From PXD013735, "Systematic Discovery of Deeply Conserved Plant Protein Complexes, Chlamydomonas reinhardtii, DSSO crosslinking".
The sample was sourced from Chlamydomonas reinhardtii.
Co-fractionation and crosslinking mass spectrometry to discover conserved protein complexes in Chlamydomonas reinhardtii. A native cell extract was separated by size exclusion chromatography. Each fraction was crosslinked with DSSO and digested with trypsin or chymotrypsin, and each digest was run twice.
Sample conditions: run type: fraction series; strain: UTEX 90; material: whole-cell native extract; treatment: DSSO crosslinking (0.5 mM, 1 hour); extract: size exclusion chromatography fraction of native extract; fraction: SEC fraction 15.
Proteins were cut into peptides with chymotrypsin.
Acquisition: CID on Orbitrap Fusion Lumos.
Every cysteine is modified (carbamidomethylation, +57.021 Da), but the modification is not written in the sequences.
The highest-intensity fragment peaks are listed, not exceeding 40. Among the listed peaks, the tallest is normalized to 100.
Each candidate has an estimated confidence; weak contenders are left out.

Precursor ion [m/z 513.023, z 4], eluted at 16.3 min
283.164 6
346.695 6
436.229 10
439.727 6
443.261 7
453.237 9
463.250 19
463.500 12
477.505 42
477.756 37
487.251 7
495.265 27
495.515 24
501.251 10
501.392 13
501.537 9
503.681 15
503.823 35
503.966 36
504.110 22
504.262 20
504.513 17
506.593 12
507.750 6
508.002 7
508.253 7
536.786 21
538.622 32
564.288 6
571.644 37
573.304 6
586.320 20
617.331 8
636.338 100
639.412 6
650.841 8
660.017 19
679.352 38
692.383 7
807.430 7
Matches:
#1 AAGHVAGKGEVVAHAERRYA (0.99)
Modified residues: none
Monoisotopic mass: 2048.0664 Da
Share of listed intensity explained: 69%
Cleavages seen: 12 of 19
Source protein: YbaK/aminoacyl-tRNA synthetase-associated domain-containing protein (CHLRE_10g425950v5, A0A2K3D9I0)
Protein's organism: Chlamydomonas reinhardtii
Neutral mass: 2048.063 Da
Residues whose order the peaks leave open: A6-G7, A13-E16, R17-A20
Annotation: y4(2+) = 283.164, b8(2+) = 346.695, b5 = 436.229, b10(2+) = 439.727, y12(3+) = 453.237, y17(4+) = 463.250, y17(4+) iso1 = 463.500, y18(4+) = 477.505, y18(4+) iso1 = 477.756, y8(2+) = 487.251, y19(4+) = 495.265, y19(4+) iso1 = 495.515, y9(2+) = 536.786, y15(3+) = 538.622, b7 = 564.288, y16(3+) = 571.644, y10(2+) = 586.320, y17(3+) = 617.331, y18(3+) = 636.338, y11(2+) = 650.841, y19(3+) = 660.017, y12(2+) = 679.352, b8 = 692.383, y15(2+) = 807.430